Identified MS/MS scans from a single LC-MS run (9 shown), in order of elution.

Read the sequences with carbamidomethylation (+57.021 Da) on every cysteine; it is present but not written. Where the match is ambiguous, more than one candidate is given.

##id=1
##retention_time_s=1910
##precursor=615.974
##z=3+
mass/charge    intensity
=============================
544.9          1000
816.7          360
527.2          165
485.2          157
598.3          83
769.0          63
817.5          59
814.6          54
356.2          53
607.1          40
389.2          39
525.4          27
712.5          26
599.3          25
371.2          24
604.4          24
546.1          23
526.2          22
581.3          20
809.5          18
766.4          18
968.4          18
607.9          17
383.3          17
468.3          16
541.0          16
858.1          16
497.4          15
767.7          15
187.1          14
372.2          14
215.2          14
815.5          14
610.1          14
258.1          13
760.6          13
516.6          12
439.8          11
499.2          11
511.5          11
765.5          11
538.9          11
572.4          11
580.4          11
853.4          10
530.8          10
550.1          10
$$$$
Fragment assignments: 598.3 y11++; 712.5 b14++; 769.0 b15++ +I
Top hit: VGRLHSDIDSGDGNIKY (confidence 0.99)
Formula: C78H124N24O28
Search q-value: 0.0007
Observed mass: 1844.900 Da
Order taken from the database: V1-S6, D7-N14, K16-Y17

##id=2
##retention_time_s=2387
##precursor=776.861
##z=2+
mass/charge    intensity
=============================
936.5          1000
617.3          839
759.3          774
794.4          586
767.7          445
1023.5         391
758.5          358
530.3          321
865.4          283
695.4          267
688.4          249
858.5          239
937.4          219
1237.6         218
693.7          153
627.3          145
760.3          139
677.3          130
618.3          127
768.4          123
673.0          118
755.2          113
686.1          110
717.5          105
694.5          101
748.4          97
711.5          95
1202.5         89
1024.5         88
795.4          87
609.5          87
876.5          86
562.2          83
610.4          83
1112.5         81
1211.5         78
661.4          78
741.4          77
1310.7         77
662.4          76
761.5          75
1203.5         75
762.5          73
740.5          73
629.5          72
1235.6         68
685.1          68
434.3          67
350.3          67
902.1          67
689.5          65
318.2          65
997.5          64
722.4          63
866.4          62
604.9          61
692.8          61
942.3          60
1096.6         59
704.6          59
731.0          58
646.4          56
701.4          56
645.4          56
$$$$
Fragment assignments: 318.2 y3+ +PTT; 530.3 y5+ +PD; 617.3 y6+ +S; 688.4 y7+ +A; 759.3 y8+ +A; 858.5 y9+ +V; 1237.6 y13+; 695.4 b7+; 794.4 b8+ +V; 865.4 b9+ +A; 936.5 b10+ +A; 1023.5 b11+ +S; 1235.6 b13+ +PD; 741.4 y8-H2O+; 677.3 b7-H2O+; 767.7 precursor-H2O++; 618.3 y6+ isotope; 689.5 y7+ isotope; 760.3 y8+ isotope; 795.4 b8+ isotope; 866.4 b9+ isotope; 937.4 b10+ isotope; 1024.5 b11+ isotope
Top hit: EADPPGQVAASPDPTT (confidence 0.90)
Formula: C65H101N17O27
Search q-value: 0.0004
Observed mass: 1551.707 Da
Order taken from the database: E1-D3, P4-Q7, P12-D13, P14-T16

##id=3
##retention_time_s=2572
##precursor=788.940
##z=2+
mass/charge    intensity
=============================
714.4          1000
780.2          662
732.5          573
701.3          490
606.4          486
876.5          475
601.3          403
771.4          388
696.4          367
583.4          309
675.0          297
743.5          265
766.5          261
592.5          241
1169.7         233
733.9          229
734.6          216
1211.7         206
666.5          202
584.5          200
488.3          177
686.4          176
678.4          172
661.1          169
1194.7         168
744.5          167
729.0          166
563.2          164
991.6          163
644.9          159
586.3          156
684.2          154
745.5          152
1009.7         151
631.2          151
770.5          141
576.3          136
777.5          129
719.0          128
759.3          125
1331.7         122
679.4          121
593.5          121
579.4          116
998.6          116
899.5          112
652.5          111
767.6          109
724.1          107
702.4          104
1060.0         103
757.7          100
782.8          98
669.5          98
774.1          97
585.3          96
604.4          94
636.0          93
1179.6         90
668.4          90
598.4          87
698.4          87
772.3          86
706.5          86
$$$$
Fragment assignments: 579.4 y5+; 678.4 y6+ +V; 777.5 y7+ +V; 876.5 y8+ +V; 991.6 y9+ +D; 586.3 b5+; 701.3 b6+ +D; 899.5 b8+ +VV; 998.6 b9+ +V; 1211.7 b11+ +GR; 606.4 b11++; 1194.7 b11-NH3+; 1331.7 b12-NH3+; 780.2 precursor-H2O++; 702.4 b6+ isotope
Top hit: VGCLRDVVVGRHPL (confidence 0.99)
Formula: C68H117N23O18S
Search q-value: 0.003
Observed mass: 1575.865 Da
Order taken from the database: V1-R5, G10-R11, H12-L14

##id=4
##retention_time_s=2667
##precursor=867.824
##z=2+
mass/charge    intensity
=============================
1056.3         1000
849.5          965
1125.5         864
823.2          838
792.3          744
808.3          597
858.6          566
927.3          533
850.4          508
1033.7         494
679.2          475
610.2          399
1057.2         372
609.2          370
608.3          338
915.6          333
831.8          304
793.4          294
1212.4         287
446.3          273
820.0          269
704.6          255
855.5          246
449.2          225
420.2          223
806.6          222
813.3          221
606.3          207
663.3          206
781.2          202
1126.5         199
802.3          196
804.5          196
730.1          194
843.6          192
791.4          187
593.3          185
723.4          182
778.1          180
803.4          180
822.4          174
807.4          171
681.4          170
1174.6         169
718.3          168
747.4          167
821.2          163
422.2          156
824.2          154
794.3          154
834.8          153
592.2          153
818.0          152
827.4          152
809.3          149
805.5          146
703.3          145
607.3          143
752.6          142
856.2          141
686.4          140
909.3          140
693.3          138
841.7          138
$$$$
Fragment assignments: 679.2 y6+; 808.3 y7+ +E; 1125.5 y10+ +PGY; 1212.4 y11+ +S; 610.2 b5+; 927.3 b8+ +PGY; 1056.3 b9+ +E; 592.2 b5-H2O+; 909.3 b8-H2O+; 858.6 precursor-H2O++; 809.3 y7+ isotope; 1057.2 b9+ isotope; 1126.5 y10+ isotope
Top hit: TCTCSPGYEGSNCEL (confidence 0.90)
Formula: C67H103N19O29S3
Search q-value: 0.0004
Observed mass: 1733.633 Da
Order taken from the database: T1-C4, P6-Y8, G10-L15

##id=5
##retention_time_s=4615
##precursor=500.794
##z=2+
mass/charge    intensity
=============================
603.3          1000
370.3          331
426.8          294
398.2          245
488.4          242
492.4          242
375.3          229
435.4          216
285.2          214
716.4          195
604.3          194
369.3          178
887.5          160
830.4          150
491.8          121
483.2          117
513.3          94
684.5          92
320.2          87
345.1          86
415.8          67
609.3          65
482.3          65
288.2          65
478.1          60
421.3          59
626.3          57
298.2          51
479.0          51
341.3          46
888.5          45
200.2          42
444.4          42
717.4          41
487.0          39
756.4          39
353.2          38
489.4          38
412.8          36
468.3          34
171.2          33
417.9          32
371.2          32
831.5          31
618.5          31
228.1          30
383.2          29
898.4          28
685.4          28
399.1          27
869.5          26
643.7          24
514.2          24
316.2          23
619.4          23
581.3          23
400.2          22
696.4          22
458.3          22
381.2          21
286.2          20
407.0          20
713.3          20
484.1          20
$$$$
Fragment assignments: 288.2 y2+ +RL; 375.3 y3+ +S; 488.4 y4+ +L; 603.3 y5+ +D; 716.4 y6+ +I; 830.4 y7+ +N; 415.8 y7++; 887.5 y8+ +G; 171.2 b2+ +IG; 285.2 b3+ +N; 398.2 b4+ +I; 513.3 b5+ +D; 626.3 b6+ +L; 713.3 b7+ +S; 381.2 b4-NH3+; 609.3 b6-NH3+; 696.4 b7-NH3+; 370.3 a4+; 435.4 b8++ or y8-H2O++; 491.8 precursor-H2O++; 399.1 b4+ isotope; 489.4 y4+ isotope; 514.2 b5+ isotope; 604.3 y5+ isotope; 717.4 y6+ isotope; 831.5 y7+ isotope; 888.5 y8+ isotope
Top hit: IGNIDLSRL (confidence 0.99)
Formula: C43H77N13O14
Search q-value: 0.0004
Observed mass: 999.573 Da
Order taken from the database: R8-L9

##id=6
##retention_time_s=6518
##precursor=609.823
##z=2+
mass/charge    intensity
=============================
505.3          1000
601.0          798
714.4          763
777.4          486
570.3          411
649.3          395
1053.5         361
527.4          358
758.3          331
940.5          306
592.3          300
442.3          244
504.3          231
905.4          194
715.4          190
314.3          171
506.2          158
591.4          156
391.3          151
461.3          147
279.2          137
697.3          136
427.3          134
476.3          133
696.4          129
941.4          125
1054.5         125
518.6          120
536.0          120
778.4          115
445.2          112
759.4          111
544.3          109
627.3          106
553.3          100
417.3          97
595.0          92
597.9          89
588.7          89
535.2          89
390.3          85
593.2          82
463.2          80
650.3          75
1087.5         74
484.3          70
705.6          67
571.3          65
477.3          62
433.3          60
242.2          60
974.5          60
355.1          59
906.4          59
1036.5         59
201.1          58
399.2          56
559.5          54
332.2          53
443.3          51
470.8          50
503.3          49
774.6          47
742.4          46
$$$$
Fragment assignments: 279.2 y2+ +LF; 505.3 y4+ +PE; 592.3 y5+ +S; 649.3 y6+ +G; 777.4 y7+ +Q; 905.4 y8+ +Q; 201.1 b2+ +SI; 314.3 b3+ +L; 442.3 b4+ +Q; 570.3 b5+ +Q; 627.3 b6+ +G; 714.4 b7+ +S; 940.5 b9+ +PE; 1053.5 b10+ +L; 390.3 y3-H2O+; 553.3 b5-NH3+; 696.4 b7-H2O+; 697.3 b7-NH3+; 1036.5 b10-NH3+; 601.0 precursor-H2O++; 443.3 b4+ isotope; 506.2 y4+ isotope; 571.3 b5+ isotope; 593.2 y5+ isotope; 650.3 y6+ isotope; 715.4 b7+ isotope; 778.4 y7+ isotope; 906.4 y8+ isotope; 941.4 b9+ isotope; 1054.5 b10+ isotope
Top hit: SILQQGSPELF (confidence 0.99)
Formula: C55H87N13O18
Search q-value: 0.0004
Observed mass: 1217.631 Da
Order taken from the database: S1-I2, P8-E9

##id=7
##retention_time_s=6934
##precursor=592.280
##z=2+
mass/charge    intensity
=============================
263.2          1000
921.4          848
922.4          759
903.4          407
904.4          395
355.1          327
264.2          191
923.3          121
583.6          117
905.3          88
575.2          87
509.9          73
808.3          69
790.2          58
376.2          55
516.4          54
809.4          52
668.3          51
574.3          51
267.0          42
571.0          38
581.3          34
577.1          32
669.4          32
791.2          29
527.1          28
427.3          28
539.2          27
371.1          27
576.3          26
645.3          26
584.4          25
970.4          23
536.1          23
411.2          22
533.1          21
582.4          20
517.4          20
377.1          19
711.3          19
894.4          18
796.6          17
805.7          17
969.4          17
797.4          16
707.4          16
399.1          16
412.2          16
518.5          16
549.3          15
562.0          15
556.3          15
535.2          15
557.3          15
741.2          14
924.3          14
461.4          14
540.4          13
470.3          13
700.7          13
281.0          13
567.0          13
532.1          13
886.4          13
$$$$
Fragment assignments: 263.2 y2+ +PF; 376.2 y3+ +I; 539.2 y4+ +Y; 668.3 y5+ +E; 516.4 b5+; 645.3 b6+ +E; 808.3 b7+ +Y; 921.4 b8+ +I; 903.4 b8-H2O+; 583.6 precursor-H2O++; 377.1 y3+ isotope; 517.4 b5+ isotope
Top hit: TIDGEEYIPF (confidence 0.99)
Formula: C55H78N10O19
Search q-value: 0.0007
Observed mass: 1182.545 Da
Order taken from the database: T1-E5, P9-F10

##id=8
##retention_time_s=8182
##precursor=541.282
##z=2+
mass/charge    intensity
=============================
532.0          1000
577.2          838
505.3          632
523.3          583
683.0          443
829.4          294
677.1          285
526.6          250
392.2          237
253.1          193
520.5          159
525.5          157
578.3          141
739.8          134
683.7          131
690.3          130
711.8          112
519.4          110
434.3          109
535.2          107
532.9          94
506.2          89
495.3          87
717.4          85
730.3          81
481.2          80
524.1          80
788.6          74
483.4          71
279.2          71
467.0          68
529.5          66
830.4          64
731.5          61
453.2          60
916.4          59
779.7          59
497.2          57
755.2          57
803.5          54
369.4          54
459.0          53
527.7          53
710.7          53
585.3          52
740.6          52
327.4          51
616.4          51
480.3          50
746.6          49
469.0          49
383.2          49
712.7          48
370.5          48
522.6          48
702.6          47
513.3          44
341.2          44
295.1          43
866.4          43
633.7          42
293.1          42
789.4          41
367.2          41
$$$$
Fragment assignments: 253.1 y2+ +SF; 480.3 y4+ +QV; 577.2 y5+ +P; 690.3 y6+ +L; 803.5 y7+ +I; 279.2 b2+ +DY; 392.2 b3+ +I; 505.3 b4+ +L; 730.3 b6+ +PQ; 829.4 b7+ +V; 916.4 b8+ +S; 532.0 precursor-H2O++; 506.2 b4+ isotope; 578.3 y5+ isotope; 830.4 b7+ isotope
Top hit: DYILPQVSF (confidence 0.99)
Formula: C52H76N10O15
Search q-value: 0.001
Observed mass: 1080.549 Da
Order taken from the database: D1-Y2

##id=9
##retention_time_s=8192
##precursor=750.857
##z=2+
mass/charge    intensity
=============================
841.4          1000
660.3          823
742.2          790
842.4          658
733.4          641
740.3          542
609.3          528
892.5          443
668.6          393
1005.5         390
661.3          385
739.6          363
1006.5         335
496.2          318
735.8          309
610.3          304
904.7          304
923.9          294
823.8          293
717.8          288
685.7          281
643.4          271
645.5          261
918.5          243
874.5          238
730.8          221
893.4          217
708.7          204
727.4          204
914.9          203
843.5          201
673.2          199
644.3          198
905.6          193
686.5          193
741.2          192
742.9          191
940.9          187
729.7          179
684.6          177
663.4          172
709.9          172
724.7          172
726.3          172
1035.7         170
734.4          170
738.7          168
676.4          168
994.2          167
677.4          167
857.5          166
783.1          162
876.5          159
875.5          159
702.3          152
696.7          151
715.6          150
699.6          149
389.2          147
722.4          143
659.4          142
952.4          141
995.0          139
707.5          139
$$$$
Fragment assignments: 496.2 y5+; 609.3 y6+ +L; 740.3 y7+ +M; 841.4 y8+ +T; 660.3 b6+; 892.5 b8+ +TM; 1005.5 b9+ +L; 643.4 b6-NH3+; 874.5 b8-H2O+; 742.2 precursor-H2O++; 661.3 b6+ isotope; 741.2 y7+ isotope; 842.4 y8+ isotope; 875.5 b8-H2O+ isotope; 893.4 b8+ isotope
Top hit: VFENGITMLDAGSF (confidence 0.90)
Formula: C67H101N15O22S
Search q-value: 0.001
Observed mass: 1499.699 Da
Order taken from the database: V1-I6, D10-F14

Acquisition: The sample is from Homo sapiens. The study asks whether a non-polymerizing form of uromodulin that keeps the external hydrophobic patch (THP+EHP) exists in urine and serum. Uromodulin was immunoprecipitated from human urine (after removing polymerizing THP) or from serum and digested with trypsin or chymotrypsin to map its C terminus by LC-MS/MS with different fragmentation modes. Sample conditions: method: Orbitrap Fusion Lumos, chymotrypsin digest, CID. Peptides were produced with chymotrypsin as the protease. For these spectra the fragmentation method was CID. Expect fragment mass errors of up to 0.5 m/z.